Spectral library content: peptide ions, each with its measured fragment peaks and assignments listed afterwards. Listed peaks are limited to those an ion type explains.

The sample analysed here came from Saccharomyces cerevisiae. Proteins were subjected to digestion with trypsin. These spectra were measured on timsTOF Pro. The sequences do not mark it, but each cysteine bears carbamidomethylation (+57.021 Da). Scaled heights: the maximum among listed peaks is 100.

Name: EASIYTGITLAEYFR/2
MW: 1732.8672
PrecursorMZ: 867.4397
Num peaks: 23
270.107 26 b3-18
288.121 34 b3
322.189 14 y2
373.207 23 a4
383.191 24 b4-18
401.201 32 b4
536.267 17 a5
546.256 35 b5-18
564.265 37 b5
614.281 12 y4
647.303 29 b6-18
665.313 45 b6
685.322 88 y5
704.328 12 b7-18
798.409 49 y6
817.409 24 b8-18
835.418 12 b8
858.434 13 prec-18^2
899.464 61 y7
1012.540 10 y8
1069.564 55 y9
1170.613 43 y10
1733.865 100 prec
P(correct): 99%